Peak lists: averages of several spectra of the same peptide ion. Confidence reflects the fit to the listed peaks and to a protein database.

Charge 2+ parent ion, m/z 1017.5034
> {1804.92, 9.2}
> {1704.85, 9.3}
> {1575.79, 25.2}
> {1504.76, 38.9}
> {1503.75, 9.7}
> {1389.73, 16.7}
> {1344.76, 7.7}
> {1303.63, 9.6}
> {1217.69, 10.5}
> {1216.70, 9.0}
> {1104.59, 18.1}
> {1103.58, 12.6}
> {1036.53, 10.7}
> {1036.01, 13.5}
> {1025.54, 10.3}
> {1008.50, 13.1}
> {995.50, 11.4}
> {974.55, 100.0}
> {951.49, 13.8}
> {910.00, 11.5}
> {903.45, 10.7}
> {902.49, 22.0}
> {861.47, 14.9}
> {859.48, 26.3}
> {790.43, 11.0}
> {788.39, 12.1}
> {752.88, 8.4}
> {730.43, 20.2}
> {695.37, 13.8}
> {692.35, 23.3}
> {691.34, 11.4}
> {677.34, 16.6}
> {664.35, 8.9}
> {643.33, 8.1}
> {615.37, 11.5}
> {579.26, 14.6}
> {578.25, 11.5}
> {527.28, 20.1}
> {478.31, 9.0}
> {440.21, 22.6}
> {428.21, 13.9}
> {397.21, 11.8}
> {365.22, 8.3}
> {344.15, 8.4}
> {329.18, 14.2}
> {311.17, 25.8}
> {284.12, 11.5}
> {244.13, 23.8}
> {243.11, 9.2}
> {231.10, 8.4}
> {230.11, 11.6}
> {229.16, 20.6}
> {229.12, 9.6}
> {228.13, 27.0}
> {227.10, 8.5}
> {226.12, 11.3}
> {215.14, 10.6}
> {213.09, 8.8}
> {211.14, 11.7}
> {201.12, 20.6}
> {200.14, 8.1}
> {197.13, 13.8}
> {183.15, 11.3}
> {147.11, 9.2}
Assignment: [Methylthio]-ALTEANGDIELAIENMRK (90%)
PTMs: methylthio (MMTS) blocking on the N-terminus | Molecular formula: C84H144N24O30S2 | Calculated monoisotopic mass: 2032.9922 Da | Bonds covered: 7 of 17 | Source protein: Elongation factor Ts (tsf, P0A6P1) | Organism: Escherichia coli | Order not fixed by the main ion series: A1-D8, E14-R17
What each peak is: 147.11 y1, 677.34 y5, 790.43 y6, 861.47 y7, 974.55 y8, 1103.58 y9, 1216.70 y10, 1008.50 parent-H2O++, 1217.69 y10 isotope

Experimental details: The sample material stems from Escherichia coli. MS2 fragmentation method: HCD.